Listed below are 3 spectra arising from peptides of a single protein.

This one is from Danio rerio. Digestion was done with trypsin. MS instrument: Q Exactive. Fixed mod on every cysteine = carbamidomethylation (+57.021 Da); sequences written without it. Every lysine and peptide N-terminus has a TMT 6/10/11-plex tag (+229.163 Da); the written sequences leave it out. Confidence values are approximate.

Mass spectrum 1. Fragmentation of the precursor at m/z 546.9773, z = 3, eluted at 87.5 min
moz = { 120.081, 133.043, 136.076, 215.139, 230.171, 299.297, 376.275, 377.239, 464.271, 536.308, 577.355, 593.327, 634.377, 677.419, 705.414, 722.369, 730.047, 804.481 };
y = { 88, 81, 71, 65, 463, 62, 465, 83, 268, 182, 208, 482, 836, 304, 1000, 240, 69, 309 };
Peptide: FSLGAVLEGCK, probability 99%
Fragment ions: 120.081 Imm-F, 133.043 Imm-C(cam), 230.171 intact tag, 376.275 y(1), 377.239 b(1), 464.271 b(2), 536.308 y(2), 577.355 b(3), 593.327 y(3), 634.377 b(4), 677.419 a(5), 705.414 b(5), 722.369 y(4), 804.481 b(6)

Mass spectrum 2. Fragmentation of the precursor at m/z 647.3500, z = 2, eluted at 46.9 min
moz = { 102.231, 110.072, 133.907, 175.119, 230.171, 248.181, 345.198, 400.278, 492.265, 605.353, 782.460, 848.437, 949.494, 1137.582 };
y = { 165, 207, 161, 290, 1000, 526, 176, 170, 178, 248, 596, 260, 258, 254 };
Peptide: DFLENTIGR, probability 99%
Fragment ions: 175.119 y(1), 230.171 intact tag, 345.198 b(1), 492.265 b(2), 605.353 b(3), 848.437 b(5), 949.494 b(6)

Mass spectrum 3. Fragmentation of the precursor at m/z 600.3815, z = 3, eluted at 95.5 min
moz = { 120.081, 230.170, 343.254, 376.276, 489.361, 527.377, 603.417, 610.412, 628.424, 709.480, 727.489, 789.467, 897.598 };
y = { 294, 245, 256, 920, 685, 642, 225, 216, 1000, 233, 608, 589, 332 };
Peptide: IAITVIGIGNEIK, probability 99%
Fragment ions: 230.170 intact tag, 343.254 b(1), 376.276 y(1), 489.361 y(2), 527.377 b(3), 610.412 b(4)-18, 628.424 b(4), 709.480 b(5)-18, 727.489 b(5), 789.467 y(5), 897.598 b(7)

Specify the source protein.
Collagen alpha-6(VI) chain isoform X1 (LOC100535278, A0AC58H351).